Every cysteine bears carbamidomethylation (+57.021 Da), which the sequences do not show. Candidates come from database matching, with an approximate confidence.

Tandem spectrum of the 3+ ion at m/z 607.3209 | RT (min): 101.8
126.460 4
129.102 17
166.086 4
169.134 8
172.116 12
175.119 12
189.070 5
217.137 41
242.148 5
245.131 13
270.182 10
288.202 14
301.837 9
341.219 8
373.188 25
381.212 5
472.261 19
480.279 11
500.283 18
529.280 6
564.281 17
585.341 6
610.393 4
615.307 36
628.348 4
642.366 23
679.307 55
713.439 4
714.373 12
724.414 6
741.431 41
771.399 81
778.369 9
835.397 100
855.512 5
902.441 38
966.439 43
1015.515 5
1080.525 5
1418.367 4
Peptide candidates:
* MIQVLGVLMGVDM(+15.99)ELR, 0.99
Monoisotopic mass: 1818.9406 Da
Taxon: Sordaria macrospora
Neutral mass: 1818.941 Da
Stretches of unproven order: M1-I2, M13-E14
Peak assignments: 175.119 = y1, 189.070 = internal MG, 217.137 = a2, 242.148 = internal IQ, 245.131 = b2, 270.182 = internal VLG, 288.202 = y2, 341.219 = internal IQV, 373.188 = b3, 472.261 = b4, 500.283 = y4-CH4SO, 564.281 = y4, 585.341 = b5, 615.307 = y5-CH4SO, 642.366 = b6, 679.307 = y5, 713.439 = a7, 714.373 = y6-CH4SO, 741.431 = b7, 771.399 = y7-CH4SO, 778.369 = y6, 835.397 = y7, 902.441 = y8-CH4SO, 966.439 = y8

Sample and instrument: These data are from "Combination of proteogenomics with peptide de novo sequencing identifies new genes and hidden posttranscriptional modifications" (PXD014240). Sampled organism(s): Sordaria macrospora. Recorded for this sample: strain: R19027 (wild type); genotype: wild type; genome: PRJNA391581; material: mycelium; time: 7 days; medium: BMM liquid medium; method: trypsin digestion, pH 8. The sample was digested using trypsin.